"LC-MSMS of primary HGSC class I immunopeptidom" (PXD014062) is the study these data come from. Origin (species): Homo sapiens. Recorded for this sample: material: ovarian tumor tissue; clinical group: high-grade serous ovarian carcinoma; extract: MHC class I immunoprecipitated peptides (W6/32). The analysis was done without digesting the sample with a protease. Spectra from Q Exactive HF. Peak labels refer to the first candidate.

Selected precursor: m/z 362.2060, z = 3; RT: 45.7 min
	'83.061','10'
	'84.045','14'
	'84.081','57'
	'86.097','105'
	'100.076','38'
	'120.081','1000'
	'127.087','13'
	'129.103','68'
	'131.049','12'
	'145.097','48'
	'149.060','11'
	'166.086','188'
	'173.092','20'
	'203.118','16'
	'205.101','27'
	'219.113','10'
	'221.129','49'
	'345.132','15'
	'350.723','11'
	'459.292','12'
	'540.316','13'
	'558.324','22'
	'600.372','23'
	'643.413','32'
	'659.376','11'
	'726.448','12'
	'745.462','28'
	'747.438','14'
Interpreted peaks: 166.09 y1; 173.09 b2; 558.32 b5; 540.32 b5-H2O; 145.10 a2; 84.05 imm. E-H2O; 84.08 imm. K-NH3; 86.10 imm. L/I; 120.08 imm. F
Potential peptides: {"ATKKEITFF": "very likely, 90%"}
Modified residues: none; Formula: C52H81N11O14; Monoisotopic mass: 1083.5964 Da; Mass error: -0.3 ppm; Share of listed intensity explained: 78%; Bond coverage: 3 of 8; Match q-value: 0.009; Protein: Interferon-induced GTP-binding protein Mx2 (MX2, P20592); Protein positions: 342-350; Organism: Homo sapiens; Observed mass: 1083.596 Da; Residues the ladder does not order: A1-T2, K3-E5, I6-F8